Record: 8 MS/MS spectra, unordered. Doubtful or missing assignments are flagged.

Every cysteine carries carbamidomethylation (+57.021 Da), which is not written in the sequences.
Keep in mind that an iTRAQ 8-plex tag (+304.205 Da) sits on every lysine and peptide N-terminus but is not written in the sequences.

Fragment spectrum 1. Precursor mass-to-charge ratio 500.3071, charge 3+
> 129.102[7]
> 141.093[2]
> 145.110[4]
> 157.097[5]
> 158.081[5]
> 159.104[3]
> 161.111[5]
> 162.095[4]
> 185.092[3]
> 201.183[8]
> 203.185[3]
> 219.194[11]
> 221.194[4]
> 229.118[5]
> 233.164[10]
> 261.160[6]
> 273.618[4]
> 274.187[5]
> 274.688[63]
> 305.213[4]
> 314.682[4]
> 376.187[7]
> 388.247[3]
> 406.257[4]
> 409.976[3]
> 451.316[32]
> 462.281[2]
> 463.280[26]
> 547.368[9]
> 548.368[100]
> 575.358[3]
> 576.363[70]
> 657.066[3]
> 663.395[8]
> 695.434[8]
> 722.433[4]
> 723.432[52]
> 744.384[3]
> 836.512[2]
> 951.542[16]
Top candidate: TGLFLDPK
Assignment confidence: very high, 99%
Annotation:
> 129.102[7] = unassigned
> 141.093[2] = unassigned
> 145.110[4] = unassigned
> 157.097[5] = unassigned
> 158.081[5] = unassigned
> 159.104[3] = unassigned
> 161.111[5] = unassigned
> 162.095[4] = unassigned
> 185.092[3] = unassigned
> 201.183[8] = unassigned
> 203.185[3] = unassigned
> 219.194[11] = unassigned
> 221.194[4] = unassigned
> 229.118[5] = internal-LD
> 233.164[10] = internal-LF-CO
> 261.160[6] = internal-LF
> 273.618[4] = unassigned
> 274.187[5] = unassigned
> 274.688[63] = y2(2+)
> 305.213[4] = intact tag
> 314.682[4] = unassigned
> 376.187[7] = internal-FLD
> 388.247[3] = unassigned
> 406.257[4] = b1
> 409.976[3] = unassigned
> 451.316[32] = y1
> 462.281[2] = y5(2+)
> 463.280[26] = b2
> 547.368[9] = unassigned
> 548.368[100] = y2
> 575.358[3] = unassigned
> 576.363[70] = b3
> 657.066[3] = unassigned
> 663.395[8] = y3
> 695.434[8] = a4
> 722.433[4] = unassigned
> 723.432[52] = b4
> 744.384[3] = unassigned
> 836.512[2] = b5
> 951.542[16] = b6

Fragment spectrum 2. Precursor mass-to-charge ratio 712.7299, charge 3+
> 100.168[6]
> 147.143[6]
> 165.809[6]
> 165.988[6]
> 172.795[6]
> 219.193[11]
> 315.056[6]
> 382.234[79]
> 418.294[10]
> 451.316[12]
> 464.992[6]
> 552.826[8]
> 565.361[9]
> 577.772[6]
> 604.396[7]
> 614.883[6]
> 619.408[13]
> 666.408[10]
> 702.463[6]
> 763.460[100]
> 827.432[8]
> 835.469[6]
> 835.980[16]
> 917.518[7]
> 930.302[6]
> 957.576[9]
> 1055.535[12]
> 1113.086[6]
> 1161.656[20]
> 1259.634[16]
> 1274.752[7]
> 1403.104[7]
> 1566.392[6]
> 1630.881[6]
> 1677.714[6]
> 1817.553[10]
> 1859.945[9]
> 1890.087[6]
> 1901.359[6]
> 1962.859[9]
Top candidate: LSVGS(+79.97)LNFGIPTNK via the M+1 peak
Assignment confidence: high, 95%
Annotation:
> 100.168[6] = unassigned
> 147.143[6] = unassigned
> 165.809[6] = unassigned
> 165.988[6] = unassigned
> 172.795[6] = unassigned
> 219.193[11] = unassigned
> 315.056[6] = unassigned
> 382.234[79] = y4(2+)
> 418.294[10] = b1
> 451.316[12] = y1
> 464.992[6] = unassigned
> 552.826[8] = unassigned
> 565.361[9] = y2
> 577.772[6] = unassigned
> 604.396[7] = b3
> 614.883[6] = unassigned
> 619.408[13] = unassigned
> 666.408[10] = y3
> 702.463[6] = unassigned
> 763.460[100] = y4
> 827.432[8] = unassigned
> 835.469[6] = unassigned
> 835.980[16] = unassigned
> 917.518[7] = unassigned
> 930.302[6] = unassigned
> 957.576[9] = b7-H3PO4
> 1055.535[12] = b7
> 1113.086[6] = unassigned
> 1161.656[20] = b9-H3PO4
> 1259.634[16] = b9
> 1274.752[7] = b10-H3PO4
> 1403.104[7] = unassigned
> 1566.392[6] = unassigned
> 1630.881[6] = unassigned
> 1677.714[6] = unassigned
> 1817.553[10] = unassigned
> 1859.945[9] = unassigned
> 1890.087[6] = unassigned
> 1901.359[6] = unassigned
> 1962.859[9] = unassigned

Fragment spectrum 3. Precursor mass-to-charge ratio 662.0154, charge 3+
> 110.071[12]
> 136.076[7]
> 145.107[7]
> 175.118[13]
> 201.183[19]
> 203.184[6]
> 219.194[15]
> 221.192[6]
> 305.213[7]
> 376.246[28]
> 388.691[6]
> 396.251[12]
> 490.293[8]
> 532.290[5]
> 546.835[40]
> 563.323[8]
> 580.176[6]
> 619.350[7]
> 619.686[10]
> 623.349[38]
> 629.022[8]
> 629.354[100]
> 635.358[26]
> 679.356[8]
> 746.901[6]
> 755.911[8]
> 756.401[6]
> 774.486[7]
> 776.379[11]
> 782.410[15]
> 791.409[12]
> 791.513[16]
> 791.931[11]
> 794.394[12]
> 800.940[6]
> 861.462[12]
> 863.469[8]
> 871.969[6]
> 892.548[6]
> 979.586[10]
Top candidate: ASS(+79.97)FDISTPSKR
Assignment confidence: low, 50%
Not ruled out: AS(+79.97)SFDISTPSKR - low, 45%
Annotation (first sequence):
> 110.071[12] = unassigned
> 136.076[7] = unassigned
> 145.107[7] = unassigned
> 175.118[13] = y1
> 201.183[19] = unassigned
> 203.184[6] = unassigned
> 219.194[15] = unassigned
> 221.192[6] = unassigned
> 305.213[7] = intact tag
> 376.246[28] = b1
> 388.691[6] = unassigned
> 396.251[12] = y4(2+)
> 490.293[8] = y6(2+)
> 532.290[5] = b3-H3PO4
> 546.835[40] = y7(2+)
> 563.323[8] = unassigned
> 580.176[6] = unassigned
> 619.350[7] = unassigned
> 619.686[10] = unassigned
> 623.349[38] = unassigned
> 629.022[8] = unassigned
> 629.354[100] = parent-H3PO4(3+)
> 635.358[26] = unassigned
> 679.356[8] = b4-H3PO4
> 746.901[6] = unassigned
> 755.911[8] = y11-H3PO4(2+)
> 756.401[6] = y11-H3PO4(2+) iso1
> 774.486[7] = y4-NH3
> 776.379[11] = unassigned
> 782.410[15] = unassigned
> 791.409[12] = unassigned
> 791.513[16] = y4
> 791.931[11] = unassigned
> 794.394[12] = b5-H3PO4
> 800.940[6] = unassigned
> 861.462[12] = unassigned
> 863.469[8] = unassigned
> 871.969[6] = unassigned
> 892.548[6] = y5
> 979.586[10] = y6

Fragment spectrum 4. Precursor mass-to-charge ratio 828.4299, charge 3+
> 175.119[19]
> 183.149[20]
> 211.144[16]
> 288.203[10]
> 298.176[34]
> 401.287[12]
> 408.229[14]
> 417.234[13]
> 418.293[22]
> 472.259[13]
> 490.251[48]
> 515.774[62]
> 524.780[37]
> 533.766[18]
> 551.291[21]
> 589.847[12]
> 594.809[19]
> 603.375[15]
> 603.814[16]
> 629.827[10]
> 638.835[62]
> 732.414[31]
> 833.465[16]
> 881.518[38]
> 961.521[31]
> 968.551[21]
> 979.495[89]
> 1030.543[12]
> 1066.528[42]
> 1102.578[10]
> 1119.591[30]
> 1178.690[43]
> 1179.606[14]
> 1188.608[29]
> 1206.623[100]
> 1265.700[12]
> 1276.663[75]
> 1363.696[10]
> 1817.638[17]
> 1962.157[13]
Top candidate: unknown

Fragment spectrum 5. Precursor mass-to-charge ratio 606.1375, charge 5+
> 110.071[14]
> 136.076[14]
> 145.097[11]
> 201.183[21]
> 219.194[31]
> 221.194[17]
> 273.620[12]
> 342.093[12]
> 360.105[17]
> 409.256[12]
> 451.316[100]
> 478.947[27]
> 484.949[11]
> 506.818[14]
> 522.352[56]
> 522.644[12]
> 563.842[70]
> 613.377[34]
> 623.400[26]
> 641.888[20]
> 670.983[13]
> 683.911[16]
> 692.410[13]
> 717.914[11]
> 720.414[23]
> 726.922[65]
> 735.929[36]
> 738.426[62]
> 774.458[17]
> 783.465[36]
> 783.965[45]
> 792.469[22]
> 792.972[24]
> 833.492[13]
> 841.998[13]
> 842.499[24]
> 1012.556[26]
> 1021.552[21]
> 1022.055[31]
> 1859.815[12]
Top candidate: AKGFNVGTSLVEDDFVDTAK via the M+1 peak
Assignment confidence: very high, 99%
Annotation:
> 110.071[14] = unassigned
> 136.076[14] = unassigned
> 145.097[11] = unassigned
> 201.183[21] = unassigned
> 219.194[31] = unassigned
> 221.194[17] = unassigned
> 273.620[12] = unassigned
> 342.093[12] = internal-EDD-H2O
> 360.105[17] = internal-EDD
> 409.256[12] = unassigned
> 451.316[100] = y1
> 478.947[27] = unassigned
> 484.949[11] = unassigned
> 506.818[14] = b4(2+)
> 522.352[56] = y2
> 522.644[12] = unassigned
> 563.842[70] = b5(2+)
> 613.377[34] = b6(2+)
> 623.400[26] = y3
> 641.888[20] = b7(2+)
> 670.983[13] = unassigned
> 683.911[16] = unassigned
> 692.410[13] = b8(2+)
> 717.914[11] = unassigned
> 720.414[23] = y4-H2O
> 726.922[65] = b9-H2O(2+)
> 735.929[36] = b9(2+)
> 738.426[62] = y4
> 774.458[17] = unassigned
> 783.465[36] = b10-H2O(2+)
> 783.965[45] = b10-H2O(2+) iso1
> 792.469[22] = b10(2+)
> 792.972[24] = b10(2+) iso1
> 833.492[13] = b11-NH3(2+)
> 841.998[13] = b11(2+)
> 842.499[24] = b11(2+) iso1
> 1012.556[26] = unassigned
> 1021.552[21] = b14(2+)
> 1022.055[31] = b14(2+) iso1
> 1859.815[12] = unassigned

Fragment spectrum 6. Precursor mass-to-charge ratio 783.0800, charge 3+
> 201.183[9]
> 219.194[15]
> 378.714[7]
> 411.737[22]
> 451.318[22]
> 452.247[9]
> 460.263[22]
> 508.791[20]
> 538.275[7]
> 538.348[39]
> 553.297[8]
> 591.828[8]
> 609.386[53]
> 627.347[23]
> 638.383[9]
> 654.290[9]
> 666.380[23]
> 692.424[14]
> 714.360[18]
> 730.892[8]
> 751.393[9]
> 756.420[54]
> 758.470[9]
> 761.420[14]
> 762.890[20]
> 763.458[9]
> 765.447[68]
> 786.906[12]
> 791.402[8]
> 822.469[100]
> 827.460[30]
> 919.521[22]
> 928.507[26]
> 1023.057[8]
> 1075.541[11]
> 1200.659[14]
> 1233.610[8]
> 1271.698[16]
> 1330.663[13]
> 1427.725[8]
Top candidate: M(+15.99)TLVGPPPSAM(+15.99)TAM(+15.99)ASK via the M+1 peak
Assignment confidence: very high, 99%
Annotation:
> 201.183[9] = unassigned
> 219.194[15] = unassigned
> 378.714[7] = y4(2+)
> 411.737[22] = unassigned
> 451.318[22] = y1
> 452.247[9] = b1
> 460.263[22] = unassigned
> 508.791[20] = unassigned
> 538.275[7] = y7(2+)
> 538.348[39] = y2
> 553.297[8] = b2
> 591.828[8] = unassigned
> 609.386[53] = y3
> 627.347[23] = unassigned
> 638.383[9] = a3
> 654.290[9] = unassigned
> 666.380[23] = b3
> 692.424[14] = y4-CH4SO
> 714.360[18] = y11(2+)
> 730.892[8] = y12-CH4SO(2+)
> 751.393[9] = unassigned
> 756.420[54] = y4
> 758.470[9] = b5-CH4SO
> 761.420[14] = parent-CH4SO(3+)
> 762.890[20] = y12(2+)
> 763.458[9] = y5-CH4SO
> 765.447[68] = b4
> 786.906[12] = unassigned
> 791.402[8] = y13(2+)
> 822.469[100] = b5
> 827.460[30] = y5
> 919.521[22] = b6
> 928.507[26] = y6
> 1023.057[8] = unassigned
> 1075.541[11] = y7
> 1200.659[14] = b9
> 1233.610[8] = y9
> 1271.698[16] = b10
> 1330.663[13] = y10
> 1427.725[8] = y11

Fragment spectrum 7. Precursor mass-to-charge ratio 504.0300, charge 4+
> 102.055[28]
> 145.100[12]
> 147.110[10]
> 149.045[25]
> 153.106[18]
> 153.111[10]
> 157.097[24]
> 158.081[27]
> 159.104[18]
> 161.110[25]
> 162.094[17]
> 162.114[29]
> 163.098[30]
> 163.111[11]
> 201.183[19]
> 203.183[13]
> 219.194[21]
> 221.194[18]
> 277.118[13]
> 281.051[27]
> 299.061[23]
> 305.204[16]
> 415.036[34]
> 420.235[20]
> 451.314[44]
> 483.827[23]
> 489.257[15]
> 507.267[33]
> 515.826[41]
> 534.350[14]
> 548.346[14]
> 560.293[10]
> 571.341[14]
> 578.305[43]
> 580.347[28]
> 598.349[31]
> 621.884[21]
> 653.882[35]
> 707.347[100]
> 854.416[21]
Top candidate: DSAEFEKM(+15.99)K
Assignment confidence: very high, 99%
Annotation:
> 102.055[28] = imm(E)
> 145.100[12] = unassigned
> 147.110[10] = unassigned
> 149.045[25] = unassigned
> 153.106[18] = unassigned
> 153.111[10] = unassigned
> 157.097[24] = unassigned
> 158.081[27] = unassigned
> 159.104[18] = unassigned
> 161.110[25] = unassigned
> 162.094[17] = unassigned
> 162.114[29] = unassigned
> 163.098[30] = unassigned
> 163.111[11] = unassigned
> 201.183[19] = unassigned
> 203.183[13] = unassigned
> 219.194[21] = unassigned
> 221.194[18] = unassigned
> 277.118[13] = internal-EF
> 281.051[27] = unassigned
> 299.061[23] = unassigned
> 305.204[16] = unassigned
> 415.036[34] = unassigned
> 420.235[20] = b1
> 451.314[44] = y1
> 483.827[23] = y3-CH4SO(2+)
> 489.257[15] = b2-H2O
> 507.267[33] = b2
> 515.826[41] = y3(2+)
> 534.350[14] = y2-CH4SO
> 548.346[14] = y4-CH4SO(2+)
> 560.293[10] = b3-H2O
> 571.341[14] = y4-H2O(2+)
> 578.305[43] = b3
> 580.347[28] = y4(2+)
> 598.349[31] = y2
> 621.884[21] = y5-CH4SO(2+)
> 653.882[35] = y5(2+)
> 707.347[100] = b4
> 854.416[21] = b5

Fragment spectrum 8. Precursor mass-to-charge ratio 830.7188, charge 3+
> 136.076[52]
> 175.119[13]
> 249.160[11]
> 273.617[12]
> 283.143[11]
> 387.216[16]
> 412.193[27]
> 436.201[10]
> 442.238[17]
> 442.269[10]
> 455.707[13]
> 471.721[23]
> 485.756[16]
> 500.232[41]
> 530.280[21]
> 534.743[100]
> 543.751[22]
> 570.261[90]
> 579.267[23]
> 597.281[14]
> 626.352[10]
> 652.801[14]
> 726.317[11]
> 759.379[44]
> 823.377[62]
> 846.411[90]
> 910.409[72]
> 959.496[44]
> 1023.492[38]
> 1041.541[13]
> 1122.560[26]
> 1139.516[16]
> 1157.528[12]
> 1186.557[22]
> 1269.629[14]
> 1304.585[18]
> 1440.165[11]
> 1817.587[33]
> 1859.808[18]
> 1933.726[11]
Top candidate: HT(+79.97)TFAGSAFYISPEM(+15.99)FQR
Assignment confidence: low, 55%
Not ruled out: HTT(+79.97)FAGSAFYISPEM(+15.99)FQR - low, 45%
Annotation (first sequence):
> 136.076[52] = imm(Y)
> 175.119[13] = y1
> 249.160[11] = unassigned
> 273.617[12] = unassigned
> 283.143[11] = unassigned
> 387.216[16] = b4-H3PO4(2+)
> 412.193[27] = y6(2+)
> 436.201[10] = b4(2+)
> 442.238[17] = unassigned
> 442.269[10] = b1
> 455.707[13] = y7(2+)
> 471.721[23] = b5(2+)
> 485.756[16] = unassigned
> 500.232[41] = b6(2+)
> 530.280[21] = b8-H3PO4(2+)
> 534.743[100] = b7-H2O(2+)
> 543.751[22] = b7(2+)
> 570.261[90] = b8-H2O(2+)
> 579.267[23] = b8(2+)
> 597.281[14] = y4
> 626.352[10] = b3-H3PO4
> 652.801[14] = b9(2+)
> 726.317[11] = y5
> 759.379[44] = y6-CH4SO
> 823.377[62] = y6
> 846.411[90] = y7-CH4SO
> 910.409[72] = y7
> 959.496[44] = y8-CH4SO
> 1023.492[38] = y8
> 1041.541[13] = unassigned
> 1122.560[26] = y9-CH4SO
> 1139.516[16] = b8-H2O
> 1157.528[12] = b8
> 1186.557[22] = y9
> 1269.629[14] = y10-CH4SO
> 1304.585[18] = b9
> 1440.165[11] = unassigned
> 1817.587[33] = unassigned
> 1859.808[18] = unassigned
> 1933.726[11] = unassigned

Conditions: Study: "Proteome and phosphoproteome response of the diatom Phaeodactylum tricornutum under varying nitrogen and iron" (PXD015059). The biological source of the sample is Phaeodactylum tricornutum. MS instrument: LTQ Orbitrap Velos.